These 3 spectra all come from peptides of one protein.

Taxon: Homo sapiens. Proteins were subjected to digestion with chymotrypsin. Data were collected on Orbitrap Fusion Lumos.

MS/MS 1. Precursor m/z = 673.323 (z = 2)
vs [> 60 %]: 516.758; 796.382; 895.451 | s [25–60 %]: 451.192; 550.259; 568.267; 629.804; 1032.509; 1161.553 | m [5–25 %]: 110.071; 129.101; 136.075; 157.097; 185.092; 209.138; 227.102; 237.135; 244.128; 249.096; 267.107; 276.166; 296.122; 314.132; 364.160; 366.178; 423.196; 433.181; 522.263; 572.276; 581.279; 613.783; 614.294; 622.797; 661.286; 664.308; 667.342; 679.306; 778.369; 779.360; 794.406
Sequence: SPEHVEVYERT [99%]
Marked peaks:
y(2)	276.166
y(4)	568.267
y(5)	667.342
y(6)	796.382
y(7)	895.451
y(8)	1032.509
y(8)^2	516.758
y(9)	1161.553
y(9)^2	581.279
y(10)^2	629.804
b(2)	185.092
b(3)	314.132
b(4)	451.192
b(5)	550.259
b(6)	679.306
b(7)	778.369
b(10)^2	613.783
y(6)-NH3	779.360
y(9)-H2O^2	572.276
b(3)-H2O	296.122
b(4)-H2O	433.181
b(6)-H2O	661.286
a(2)	157.097
a(4)	423.196
a(5)	522.263
precursor-H2O^2	664.308
internal HV-CO	209.138
internal PE	227.102
internal HV	237.135
internal EH-H2O	249.096
internal EH	267.107
internal PEH	364.160
internal EHV	366.178
Imm-H	110.071
Imm-Y	136.075

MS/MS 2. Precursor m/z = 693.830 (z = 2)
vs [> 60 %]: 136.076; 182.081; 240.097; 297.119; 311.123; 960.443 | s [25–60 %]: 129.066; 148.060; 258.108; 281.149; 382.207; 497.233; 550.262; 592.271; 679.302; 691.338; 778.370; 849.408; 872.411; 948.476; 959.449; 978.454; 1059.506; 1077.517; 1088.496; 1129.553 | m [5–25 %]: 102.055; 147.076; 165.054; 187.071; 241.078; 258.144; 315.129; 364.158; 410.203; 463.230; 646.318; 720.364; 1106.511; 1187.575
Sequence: EQGLSPEHVEVY [99%]
Marked peaks:
y(1)	182.081
y(2)	281.149
y(5)	646.318
y(7)	872.411
y(8)	959.449
y(10)	1129.553
b(2)	258.108
b(3)	315.129
b(10)	1106.511
b(2)-H2O	240.097
b(2)-NH3	241.078
b(3)-H2O	297.119
b(4)-H2O	410.203
b(5)-H2O	497.233
b(9)-NH3	960.443
b(10)-H2O	1088.496
b(11)-H2O	1187.575
a(1)	102.055
internal GLS	258.144
internal PEH	364.158
internal PEHV	463.230
internal PEHVE	592.271
internal PEHVEV	691.338
Imm-Y	136.076

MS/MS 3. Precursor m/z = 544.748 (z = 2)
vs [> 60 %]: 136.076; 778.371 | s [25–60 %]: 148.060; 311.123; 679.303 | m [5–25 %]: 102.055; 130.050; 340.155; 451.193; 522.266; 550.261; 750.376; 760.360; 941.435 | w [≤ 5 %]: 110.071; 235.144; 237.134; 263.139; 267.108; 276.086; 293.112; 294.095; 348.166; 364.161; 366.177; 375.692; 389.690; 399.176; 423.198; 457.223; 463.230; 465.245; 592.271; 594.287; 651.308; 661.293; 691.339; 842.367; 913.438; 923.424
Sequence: SPEHVEVYE [99%]
Marked peaks:
y(1)	148.060
y(2)	311.123
b(4)	451.193
b(5)	550.261
b(6)	679.303
b(6)^2	340.155
b(7)	778.371
b(7)^2	389.690
b(8)	941.435
y(1)-H2O	130.050
y(2)-H2O	293.112
b(6)-H2O	661.293
b(7)-H2O	760.360
b(8)-H2O	923.424
a(4)	423.198
a(5)	522.266
a(6)	651.308
a(7)	750.376
a(8)	913.438
internal VY-CO	235.144
internal HV	237.134
internal VY	263.139
internal EH	267.108
internal EHV-H2O	348.166
internal PEH	364.161
internal EHV	366.177
internal PEHV	463.230
internal HVEV	465.245
internal PEHVE	592.271
internal PEHVEV	691.339
Imm-E	102.055
Imm-H	110.071
Imm-Y	136.076

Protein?
Protamine-2 (PRM2, P04554).

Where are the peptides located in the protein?
EQGLSPEHVEVY (33-44), SPEHVEVYE (37-45), SPEHVEVYERT (37-47).

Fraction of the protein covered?
15 of the 102 residues, or 15%.